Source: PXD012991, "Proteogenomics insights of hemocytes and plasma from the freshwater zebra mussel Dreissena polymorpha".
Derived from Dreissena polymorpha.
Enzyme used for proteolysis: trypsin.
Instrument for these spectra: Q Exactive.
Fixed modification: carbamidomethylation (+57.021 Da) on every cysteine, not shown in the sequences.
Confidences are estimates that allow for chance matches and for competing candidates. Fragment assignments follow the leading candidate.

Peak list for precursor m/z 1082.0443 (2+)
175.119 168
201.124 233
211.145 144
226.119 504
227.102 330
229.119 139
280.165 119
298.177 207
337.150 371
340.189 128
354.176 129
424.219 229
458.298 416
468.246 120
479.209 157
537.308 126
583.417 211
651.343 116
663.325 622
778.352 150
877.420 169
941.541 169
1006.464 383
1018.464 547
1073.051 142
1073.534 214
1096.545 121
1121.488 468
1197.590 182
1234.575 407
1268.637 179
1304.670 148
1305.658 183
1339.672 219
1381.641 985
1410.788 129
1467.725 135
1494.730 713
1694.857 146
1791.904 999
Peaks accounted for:
1791.904 → y16
1381.641 → y12
1494.730 → y13
663.325 → y6
1121.488 → y10
1234.575 → y11
1006.464 → y9
201.124 → int SI
1073.534 → precursor-NH3 2+
298.177 → int PSI
877.420 → y8
175.119 → y1
479.209 → y4
778.352 → y7
1694.857 → y15
229.119 → int ID
354.176 → b3-H2O
280.165 → int PSI-H2O
651.343 → b6-H2O
Peptide matches:
1. ENKPSIIFIDEVDALCGSR (prob. 0.99)
Mods: only the fixed ones
Mass error: +2.9 ppm
Intensity explained: 58%
Cleavages seen: 12 of 18
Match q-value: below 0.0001
Measured neutral mass: 2162.074 Da
Order not fixed by the main ion series: E1-K3, S5-I6, A14-L15, C16-S18